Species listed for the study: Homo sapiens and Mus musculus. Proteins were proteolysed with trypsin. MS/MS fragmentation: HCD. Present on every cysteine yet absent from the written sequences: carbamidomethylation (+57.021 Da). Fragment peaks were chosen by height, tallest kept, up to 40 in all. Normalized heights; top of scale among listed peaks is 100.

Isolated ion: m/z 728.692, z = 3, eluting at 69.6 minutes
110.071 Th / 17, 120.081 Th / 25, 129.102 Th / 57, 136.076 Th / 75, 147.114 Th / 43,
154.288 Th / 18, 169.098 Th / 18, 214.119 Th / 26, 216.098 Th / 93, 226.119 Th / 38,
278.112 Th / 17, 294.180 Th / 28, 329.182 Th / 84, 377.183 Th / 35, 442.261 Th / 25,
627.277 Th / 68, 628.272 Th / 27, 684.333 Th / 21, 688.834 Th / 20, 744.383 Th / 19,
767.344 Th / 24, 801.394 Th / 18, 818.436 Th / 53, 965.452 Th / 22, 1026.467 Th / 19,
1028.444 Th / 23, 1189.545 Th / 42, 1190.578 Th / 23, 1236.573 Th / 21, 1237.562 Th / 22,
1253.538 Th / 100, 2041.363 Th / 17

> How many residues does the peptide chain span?
Residues: 18.

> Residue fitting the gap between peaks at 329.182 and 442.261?
Measured gap 113.079 versus residue mass 113.084: a match to leucine or isoleucine (L/I).

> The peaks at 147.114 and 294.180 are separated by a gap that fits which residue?
Between the peaks lies a gap of 147.066, matching phenylalanine (F), for which the residue mass is 147.068.

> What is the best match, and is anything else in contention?
TNLIVNYLPQNM[Oxidation]TQDEFK
Confidence: 0.99
Could also be: nothing close

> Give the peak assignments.
1253.54 -> y10, 216.10 -> b2, 329.18 -> b3, 136.08 -> Imm-Y, 627.28 -> y10(2+), 129.10 -> y1-H2O, 818.44 -> b7, 147.11 -> y1, 1189.55 -> y10-CH4SO, 226.12 -> int. PQ, 377.18 -> int. VNY, 294.18 -> y2, 214.12 -> int. VN, 120.08 -> Imm-F, 442.26 -> b4, 767.34 -> y6, 1028.44 -> y8, 278.11 -> int. NY

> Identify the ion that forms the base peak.
m/z 1253.538 corresponds to y10, i.e. the last 10 residues (PQNMTQDEFK), charge 1+.

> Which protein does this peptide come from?
ELAV-like protein 3 (ELAVL3, Q14576, Homo sapiens), residues 39 to 56 (shared; other genes: 1).